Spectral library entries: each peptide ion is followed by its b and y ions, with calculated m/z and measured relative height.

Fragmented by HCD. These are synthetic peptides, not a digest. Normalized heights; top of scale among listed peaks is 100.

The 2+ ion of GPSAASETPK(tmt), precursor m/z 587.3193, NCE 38
155.081 13 b2
242.114 16 b3
313.151 9 b4
376.276 21 y1
384.188 4 b5
473.328 100 y2
574.376 30 y3
703.419 14 y4
790.451 43 y5
861.488 22 y6
932.525 6 y7
1019.557 7 y8

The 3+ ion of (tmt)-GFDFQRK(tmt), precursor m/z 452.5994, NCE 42
266.692 4 y2++
287.192 24 b1
330.721 3 y3++
376.276 48 y1
404.256 43 y4++
434.260 28 b2
461.769 3 y5++
490.761 2 b6++
535.303 2 y6++
549.287 100 b3
696.355 7 b4
824.414 4 b5

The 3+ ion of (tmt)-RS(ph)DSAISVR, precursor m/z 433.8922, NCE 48
175.119 100 y1
181.113 2 y3++
193.639 44 b1++
237.655 2 y4++
274.187 11 y2
277.138 10 b2++
334.652 12 b3++
361.219 51 y3
374.203 4 y7++
378.168 6 b4++
386.271 6 b1
413.687 1 b5++
474.303 24 y4
545.341 10 y5
632.373 12 y6
747.400 4 y7

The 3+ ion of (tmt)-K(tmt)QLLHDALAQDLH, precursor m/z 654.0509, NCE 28
156.077 100 y1
269.161 30 y2
294.218 1 b1++
358.247 3 b2++
384.188 5 y3
414.789 6 b3++
471.331 10 b4++
510.249 3 y9++
512.246 2 y4
539.860 10 b5++
583.283 3 y5
587.428 2 b1
597.374 29 b6++
632.893 25 b7++
689.435 25 b8++
696.367 1 y6
724.953 20 b9++
767.405 4 y7
788.982 9 b10++
828.571 2 b3
846.496 74 b11++
882.432 2 y8
903.038 28 b12++
941.655 3 b4
1019.490 3 y9

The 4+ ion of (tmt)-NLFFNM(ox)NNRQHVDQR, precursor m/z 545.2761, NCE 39
175.119 15 y1
303.178 100 y2
327.670 2 y5++
344.213 49 b1
418.204 13 y3
457.297 90 b2
469.749 1 y7++
517.273 12 y4
526.771 5 y8++
583.792 9 y9++
604.366 51 b3
657.310 3 y10++
698.853 2 b9++
714.331 4 y11++
751.434 7 b4
762.883 3 b10++
782.390 2 y6
787.866 1 y12++
865.477 3 b5

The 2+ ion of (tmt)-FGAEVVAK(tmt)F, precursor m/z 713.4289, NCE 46
166.086 2 y1
377.239 21 b1
434.260 24 b2
505.297 30 b3
523.344 15 y2
594.381 17 y3
634.340 100 b4
693.450 9 y4
733.408 44 b5
792.518 5 y5
832.477 19 b6
903.514 7 b7
921.561 3 y6
1049.619 2 y8

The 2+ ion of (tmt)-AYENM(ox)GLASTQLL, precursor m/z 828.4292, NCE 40
132.102 11 y1
245.186 9 y2
301.207 28 b1
464.271 31 b2
593.313 42 b3
707.356 84 b4
854.392 15 b5
911.413 100 b6
1024.497 16 b7
1095.534 8 b8
1182.566 2 b9

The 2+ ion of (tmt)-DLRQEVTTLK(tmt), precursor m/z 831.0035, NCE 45
345.197 100 b1
376.276 80 y1
436.245 5 b5++
458.281 29 b2
489.360 22 y2
590.407 16 y3
602.367 2 y8++
614.382 26 b3
658.909 27 y9++
691.455 25 y4
742.441 5 b4
790.524 12 y5
871.484 13 b5
919.566 7 y6
970.552 4 b6
1047.625 7 y7
1071.600 4 b7
1172.647 4 b8
1285.731 3 b9
1316.810 2 y9

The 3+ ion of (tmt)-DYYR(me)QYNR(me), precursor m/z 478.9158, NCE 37
189.135 62 y1
297.653 2 y4++
303.178 18 y2
345.197 73 b1
382.712 5 y5++
421.224 19 b4++
464.243 14 y6++
466.241 45 y3
485.253 18 b5++
508.260 82 b2
545.775 100 y7++
566.785 13 b6++
594.299 53 y4
623.806 22 b7++
671.324 28 b3

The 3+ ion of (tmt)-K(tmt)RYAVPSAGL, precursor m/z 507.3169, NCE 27
132.102 29 y1
189.123 51 y2
260.160 7 y3
444.245 11 y5
489.318 2 b4++
538.853 31 b5++
630.895 45 b7++
666.414 100 b8++
694.924 93 b9++

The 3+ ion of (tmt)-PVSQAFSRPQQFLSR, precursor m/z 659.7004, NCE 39
175.119 100 y1
262.151 8 y2
375.235 4 y3
426.291 21 b2
438.240 8 y7++
513.323 13 b3
522.303 10 y4
551.814 15 b8++
633.341 6 y10++
641.382 24 b4
650.362 18 y5
664.370 15 b10++
668.860 5 y11++
712.419 30 b5
728.399 24 b11++
732.889 14 y12++
776.405 19 y13++
778.421 8 y6
801.933 16 b12++
825.939 7 y14++
858.475 11 b13++
859.488 13 b6
875.473 64 y7
901.991 31 b14++
946.520 7 b7

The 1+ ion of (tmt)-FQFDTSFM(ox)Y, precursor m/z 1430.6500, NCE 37
329.117 2 y2
377.239 51 b1
505.297 56 b2
652.366 15 b3
767.393 100 b4
868.440 20 b5
955.472 22 b6
1102.541 6 b7

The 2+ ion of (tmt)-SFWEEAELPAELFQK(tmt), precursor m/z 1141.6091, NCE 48
317.202 100 b1
376.276 30 y1
464.271 67 b2
504.334 18 y2
650.350 31 b3
651.403 11 y3
764.487 4 y4
779.393 46 b4
908.435 51 b5
979.472 24 b6
1061.619 4 y7
1108.515 20 b7
1221.599 3 b8

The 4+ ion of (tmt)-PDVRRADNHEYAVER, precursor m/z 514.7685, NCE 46
175.119 39 y1
304.162 6 y2
327.223 1 b1
347.200 4 b7+++
403.230 12 y3
427.264 1 b5++
430.900 2 b9+++
442.250 100 b2
452.220 2 y7++
462.782 2 b6++
473.915 3 b10+++
474.267 22 y4
520.296 6 b7++
528.269 2 b11+++
538.941 9 y13+++
541.318 1 b3
577.317 4 b8++
637.330 33 y5
766.373 13 y6
903.432 2 y7
1017.475 3 y8